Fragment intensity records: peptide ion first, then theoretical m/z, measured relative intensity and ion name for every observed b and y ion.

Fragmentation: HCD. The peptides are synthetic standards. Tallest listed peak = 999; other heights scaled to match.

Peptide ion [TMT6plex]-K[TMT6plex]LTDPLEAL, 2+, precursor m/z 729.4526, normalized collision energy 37
```text
132.102,40 y1
203.139,20 y2
458.797,999 b4++
507.323,130 b5++
542.318,10 y5
563.865,150 b6++
587.428,40 b1
628.387,170 b7++
663.905,30 b8++
700.512,20 b2
801.560,20 b3
916.587,100 b4
1126.724,10 b6
```

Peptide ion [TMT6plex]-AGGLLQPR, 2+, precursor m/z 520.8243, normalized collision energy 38
```text
175.119,320 y1
272.172,340 y2
301.207,190 b1
342.214,20 y6++
358.229,70 b2
400.230,50 y3
415.250,230 b3
513.314,60 y4
528.334,999 b4
626.398,30 y5
641.418,599 b5
683.420,50 y6
740.441,230 y7
769.477,360 b6
```

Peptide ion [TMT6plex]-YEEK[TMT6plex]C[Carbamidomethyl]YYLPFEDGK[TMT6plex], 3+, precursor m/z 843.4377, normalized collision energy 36
```text
376.276,526 y1
393.234,105 b1
433.297,946 y2
461.248,105 y6++
504.792,315 b4++
522.276,158 b2
548.324,315 y3
584.807,158 b5++
651.319,315 b3
666.339,473 b6++
677.367,210 y4
747.871,946 b7++
804.413,526 b8++
824.435,263 y5
921.488,999 y6
1008.577,53 b4
1034.572,105 y7
1048.508,105 b12++
1197.635,105 y8
1494.734,105 b7
```

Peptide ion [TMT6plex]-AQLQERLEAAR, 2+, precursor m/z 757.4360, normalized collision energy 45
```text
175.119,999 y1
246.156,100 y2
301.207,649 b1
317.193,400 y3
358.214,30 y6++
429.266,919 b2
446.236,100 y4
478.280,90 b6++
534.822,20 b7++
542.350,470 b3
559.320,220 y5
599.343,120 b8++
607.336,10 y10++
634.862,30 b9++
670.409,470 b4
715.421,50 y6
799.451,280 b5
1085.606,20 y9
1197.679,80 b8
1268.716,50 b9
```

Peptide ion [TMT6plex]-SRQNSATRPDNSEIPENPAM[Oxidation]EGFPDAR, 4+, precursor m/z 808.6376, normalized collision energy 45
```text
175.119,190 y1
229.622,10 y4++
237.155,20 b2++
246.156,999 y2
317.202,30 b1
361.183,30 y3
448.239,100 b10+++
458.236,130 y4
473.303,40 b2
486.253,20 b11+++
487.764,20 b7++
515.264,30 b12+++
558.278,210 b13+++
565.815,60 b8++
595.973,30 b14+++
601.362,10 b3
605.304,50 y5
614.341,30 b9++
662.326,270 y6
671.338,30 b16+++
671.855,400 b10++
715.405,20 b4
728.876,50 b11++
772.392,70 b12++
791.368,150 y7
814.394,230 b20+++
836.914,509 b13++
873.474,20 b6
876.415,20 b22+++
893.456,70 b14++
938.404,40 y8
941.982,20 b15++
974.522,30 b7
1006.503,100 b16++
1009.441,20 y9
1063.525,110 b17++
1106.494,10 y10
1130.623,10 b8
```